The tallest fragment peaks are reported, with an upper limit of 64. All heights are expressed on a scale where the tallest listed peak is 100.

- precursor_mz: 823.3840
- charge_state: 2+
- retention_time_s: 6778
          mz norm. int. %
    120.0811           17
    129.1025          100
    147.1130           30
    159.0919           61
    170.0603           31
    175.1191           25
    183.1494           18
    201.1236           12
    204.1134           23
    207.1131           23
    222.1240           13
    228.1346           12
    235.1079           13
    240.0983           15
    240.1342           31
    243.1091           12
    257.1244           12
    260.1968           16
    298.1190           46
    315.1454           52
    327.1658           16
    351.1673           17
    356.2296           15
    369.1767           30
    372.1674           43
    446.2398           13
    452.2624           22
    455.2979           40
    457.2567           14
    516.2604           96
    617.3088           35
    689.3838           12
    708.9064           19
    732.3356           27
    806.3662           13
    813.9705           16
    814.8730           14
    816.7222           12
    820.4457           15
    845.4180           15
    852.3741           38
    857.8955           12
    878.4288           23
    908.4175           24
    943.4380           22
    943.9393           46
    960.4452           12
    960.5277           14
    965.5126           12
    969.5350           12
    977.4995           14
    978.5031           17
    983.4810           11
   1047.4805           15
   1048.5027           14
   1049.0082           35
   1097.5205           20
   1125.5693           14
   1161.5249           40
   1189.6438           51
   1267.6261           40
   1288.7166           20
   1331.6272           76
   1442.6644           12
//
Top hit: WQGINSDIDTPPM(+15.99)R [0.99]
PTMs: oxidation on M13
Precursor mass error: -1.9 ppm
Explained intensity: 40%
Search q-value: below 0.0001
Fragment annotation: 159.0919 (immonium W), 175.1191 (y1), 298.1190 (b2-NH3), 315.1454 (b2), 372.1674 (b3), 452.2624 (y4-CH4SO), 516.2604 (y4), 617.3088 (y5), 732.3356 (y6), 814.8730 (precursor-NH3^2), 845.4180 (y7), 960.4452 (y8), 983.4810 (y9-CH4SO), 1047.4805 (y9), 1097.5205 (y10-CH4SO), 1161.5249 (y10), 1267.6261 (y12-CH4SO), 1331.6272 (y12), 1442.6644 (y13-NH3)

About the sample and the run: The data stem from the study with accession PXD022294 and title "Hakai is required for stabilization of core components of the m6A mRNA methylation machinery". The sample material stems from Drosophila melanogaster. Conditions of this sample: strain: S2R+; material: cells; genotype: control knockdown (lacZ dsRNA). The proteins underwent trypsin digestion. The spectra come from Q Exactive Plus, and fragmentation was by HCD.